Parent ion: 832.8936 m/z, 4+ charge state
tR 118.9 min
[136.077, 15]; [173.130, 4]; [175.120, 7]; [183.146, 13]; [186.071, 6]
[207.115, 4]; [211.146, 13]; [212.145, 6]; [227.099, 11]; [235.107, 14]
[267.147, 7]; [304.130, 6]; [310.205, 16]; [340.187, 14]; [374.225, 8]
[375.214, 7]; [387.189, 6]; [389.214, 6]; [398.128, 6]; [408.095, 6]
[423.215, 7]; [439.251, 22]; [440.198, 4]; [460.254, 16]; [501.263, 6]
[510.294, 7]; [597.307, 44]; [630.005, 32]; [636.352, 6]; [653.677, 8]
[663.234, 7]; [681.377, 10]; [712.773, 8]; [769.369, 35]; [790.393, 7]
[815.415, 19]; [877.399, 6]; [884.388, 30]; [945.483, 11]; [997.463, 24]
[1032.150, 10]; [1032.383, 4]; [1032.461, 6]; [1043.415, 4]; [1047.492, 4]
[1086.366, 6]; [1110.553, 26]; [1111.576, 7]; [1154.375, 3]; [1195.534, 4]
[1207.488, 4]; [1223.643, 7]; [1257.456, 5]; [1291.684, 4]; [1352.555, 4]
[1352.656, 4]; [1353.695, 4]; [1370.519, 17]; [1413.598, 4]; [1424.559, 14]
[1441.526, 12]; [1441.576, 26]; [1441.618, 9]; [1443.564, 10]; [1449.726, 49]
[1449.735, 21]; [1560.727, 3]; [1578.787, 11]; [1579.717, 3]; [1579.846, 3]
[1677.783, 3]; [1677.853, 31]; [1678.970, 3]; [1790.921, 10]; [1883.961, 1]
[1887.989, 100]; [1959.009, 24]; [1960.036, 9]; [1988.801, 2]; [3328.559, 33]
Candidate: YASIC[+305.0682]QDNGLAPIVEPEILLDGDHGIDR
ID confidence: 0.80
Interpreted peaks: 175.120 is y1 +R; 460.254 is y4 +GID; 597.307 is y5 +H; 769.369 is y7 +GD; 884.388 is y8 +D; 997.463 is y9 +L; 1110.553 is y10 +L; 1223.643 is y11 +I; 1352.656 is y12 +E; 1449.735 is y13 +P; 1578.787 is y14 +E; 1677.853 is y15 +V; 1790.921 is y16 +I; 1887.989 is y17 +P; 630.005 is y17+++; 1959.009 is y18 +A; 653.677 is y18+++; 1032.150 is y26+++; 235.107 is b2 +YA; 1086.366 is b7; 1257.456 is b9 +NG; 1370.519 is b10 +L; 1441.576 is b11 +A; 304.130 is b3-H2O; 1424.559 is b11-NH3; 207.115 is a2; 3328.559 is parent; 211.146 is internal-PI; 340.187 is internal-PEI; 136.077 is imm. Y

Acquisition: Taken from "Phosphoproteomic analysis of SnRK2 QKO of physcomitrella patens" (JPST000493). Recorded for this sample: organism: Physcomitrella patens. The proteins were cleaved with trypsin. MS used: TripleTOF 5600.